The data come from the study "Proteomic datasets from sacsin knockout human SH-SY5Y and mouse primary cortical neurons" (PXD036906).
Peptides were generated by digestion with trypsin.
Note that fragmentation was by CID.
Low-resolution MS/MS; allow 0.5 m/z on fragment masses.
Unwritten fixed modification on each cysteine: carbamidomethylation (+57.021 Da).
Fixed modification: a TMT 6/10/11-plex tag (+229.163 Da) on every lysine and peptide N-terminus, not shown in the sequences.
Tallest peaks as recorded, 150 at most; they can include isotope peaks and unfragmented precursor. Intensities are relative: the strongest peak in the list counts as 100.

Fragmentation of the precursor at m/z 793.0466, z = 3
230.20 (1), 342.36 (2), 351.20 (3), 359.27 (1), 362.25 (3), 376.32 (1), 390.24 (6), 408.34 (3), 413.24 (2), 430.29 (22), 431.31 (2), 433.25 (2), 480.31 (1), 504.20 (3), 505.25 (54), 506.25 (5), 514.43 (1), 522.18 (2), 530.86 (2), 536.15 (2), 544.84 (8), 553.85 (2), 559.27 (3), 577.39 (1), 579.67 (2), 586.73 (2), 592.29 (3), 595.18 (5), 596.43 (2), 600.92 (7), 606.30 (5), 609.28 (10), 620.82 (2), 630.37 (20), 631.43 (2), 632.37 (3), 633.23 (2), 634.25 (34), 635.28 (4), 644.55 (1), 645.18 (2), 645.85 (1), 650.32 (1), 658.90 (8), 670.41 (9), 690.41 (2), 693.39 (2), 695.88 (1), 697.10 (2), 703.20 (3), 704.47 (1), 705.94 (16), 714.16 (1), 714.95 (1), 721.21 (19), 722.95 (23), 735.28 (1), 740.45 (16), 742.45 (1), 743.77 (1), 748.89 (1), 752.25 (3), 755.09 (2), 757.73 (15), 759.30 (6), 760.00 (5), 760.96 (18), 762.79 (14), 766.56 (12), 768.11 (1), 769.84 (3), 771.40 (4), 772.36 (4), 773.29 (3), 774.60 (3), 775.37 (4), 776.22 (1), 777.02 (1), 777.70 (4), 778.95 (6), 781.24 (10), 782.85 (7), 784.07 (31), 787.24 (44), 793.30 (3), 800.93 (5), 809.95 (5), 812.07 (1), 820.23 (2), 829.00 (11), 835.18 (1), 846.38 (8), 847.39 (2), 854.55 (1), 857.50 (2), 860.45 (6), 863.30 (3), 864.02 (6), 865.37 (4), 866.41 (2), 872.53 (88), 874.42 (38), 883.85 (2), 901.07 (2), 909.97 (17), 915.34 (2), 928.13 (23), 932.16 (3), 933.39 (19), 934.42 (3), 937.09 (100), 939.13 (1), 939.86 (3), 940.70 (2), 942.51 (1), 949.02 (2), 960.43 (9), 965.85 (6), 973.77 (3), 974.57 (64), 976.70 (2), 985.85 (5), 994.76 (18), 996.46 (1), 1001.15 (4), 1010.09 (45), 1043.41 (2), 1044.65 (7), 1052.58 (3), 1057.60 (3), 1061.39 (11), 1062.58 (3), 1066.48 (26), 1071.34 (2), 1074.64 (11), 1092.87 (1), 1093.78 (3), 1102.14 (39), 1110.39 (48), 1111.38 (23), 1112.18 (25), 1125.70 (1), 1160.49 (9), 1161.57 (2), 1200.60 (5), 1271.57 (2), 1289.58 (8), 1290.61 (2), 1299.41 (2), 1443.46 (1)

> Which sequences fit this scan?
CDESPNREVQSSEAEALAR
How sure: firm, 99%

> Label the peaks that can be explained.
362.25 -> a1 | 390.24 -> b1 | 430.29 -> y4 | 431.31 -> y4+i | 505.25 -> b2 | 506.25 -> b2+i | 559.27 -> y5 | 606.30 -> a3 | 609.28 -> b8(2+) | 630.37 -> y6 | 631.43 -> y6+i | 634.25 -> b3 | 635.28 -> b3+i | 658.90 -> b9(2+) | 721.21 -> b4 | 722.95 -> b10(2+) | 759.30 -> y7 | 766.56 -> b11(2+) | 787.24 -> p-H2O(3+) | 809.95 -> b12(2+) | 829.00 -> y15(2+) | 846.38 -> y8 | 847.39 -> y8+i | 872.53 -> y16(2+) | 874.42 -> b13(2+) | 909.97 -> b14(2+) | 915.34 -> b6-NH3 | 928.13 -> y17-H2O(2+) | 933.39 -> y9 | 934.42 -> y9+i | 937.09 -> y17(2+) | 974.57 -> b15(2+) | 994.76 -> y18(2+) | 1010.09 -> b16(2+) | 1061.39 -> y10 | 1062.58 -> y10+i | 1066.48 -> b17(2+) | 1102.14 -> b18(2+) | 1160.49 -> y11 | 1161.57 -> y11+i | 1289.58 -> y12 | 1290.61 -> y12+i